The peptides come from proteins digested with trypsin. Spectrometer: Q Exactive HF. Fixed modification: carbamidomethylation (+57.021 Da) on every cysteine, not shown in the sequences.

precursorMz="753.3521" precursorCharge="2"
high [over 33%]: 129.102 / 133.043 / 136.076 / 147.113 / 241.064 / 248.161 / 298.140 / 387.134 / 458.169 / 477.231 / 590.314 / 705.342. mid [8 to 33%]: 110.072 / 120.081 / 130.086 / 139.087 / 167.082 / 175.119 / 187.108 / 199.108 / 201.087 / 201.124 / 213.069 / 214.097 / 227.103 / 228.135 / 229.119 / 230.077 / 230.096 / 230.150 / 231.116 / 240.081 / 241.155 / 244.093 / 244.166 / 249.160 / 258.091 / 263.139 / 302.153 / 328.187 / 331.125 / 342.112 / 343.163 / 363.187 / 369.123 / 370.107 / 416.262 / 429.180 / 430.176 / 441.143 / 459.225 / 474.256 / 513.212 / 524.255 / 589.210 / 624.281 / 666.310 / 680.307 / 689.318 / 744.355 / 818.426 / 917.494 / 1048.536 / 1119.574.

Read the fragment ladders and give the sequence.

The precursor ion (m/z 753.3521, charge 2+) has a neutral mass of 1504.690 Da.

y ions read from the C-terminal end; the starting point is water plus a proton (19.018):
y1 147.113: +128.095 = K
y2 248.161: +101.048 = T
y3 363.187: +115.026 = D
y4 477.231: +114.044 = N
y5 590.314: +113.083 = L/I
y6 705.342: +115.028 = D
y7 818.426: +113.084 = L/I
y8 917.494: +99.068 = V
y9 1048.536: +131.042 = M
y10 1119.574: +71.038 = A
End of the y ladder to MH+: 386.12 = a stretch that the mass alone does not identify

Beginning at a proton (1.007), read the b ions from the N-terminus:
b2 258.091: +257.084 = a gap that fits C(+57.02) + P, or E + Q (order open)
b3 387.134: +129.043 = E
b4 458.169: +71.035 = A
b5 589.210: +131.041 = M

These singly charged ions give only part of the sequence: <257.084>EAMVLDLNDTK. L is written for L/I.

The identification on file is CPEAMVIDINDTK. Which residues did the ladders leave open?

257.084: C[Carbamidomethyl]P, 257.083 by calculation
The whole peptide comes to 1504.690 Da, against 1504.690 measured.

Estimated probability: 0.99
Peak identities:
129.102	y1-H2O
130.086	y1-NH3
133.043	a1
147.113	y1
199.108	internal PE-CO
201.087	internal EA
201.124	internal ID-CO
227.103	internal PE
228.135	internal IN
229.119	internal ID
230.077	internal ND
230.096	a2
230.150	y2-H2O
231.116	internal MV
240.081	b2-H2O
248.161	y2
258.091	b2
298.140	internal PEA
302.153	internal AMV
328.187	internal VID
331.125	internal NDT
343.163	internal DIN
363.187	y3
369.123	b3-H2O
387.134	b3
429.180	internal PEAM
430.176	a4
458.169	b4
459.225	internal MVID
477.231	y4
589.210	b5
590.314	y5
705.342	y6
744.355	precursor-H2O^2
818.426	y7
917.494	y8
1048.536	y9
1119.574	y10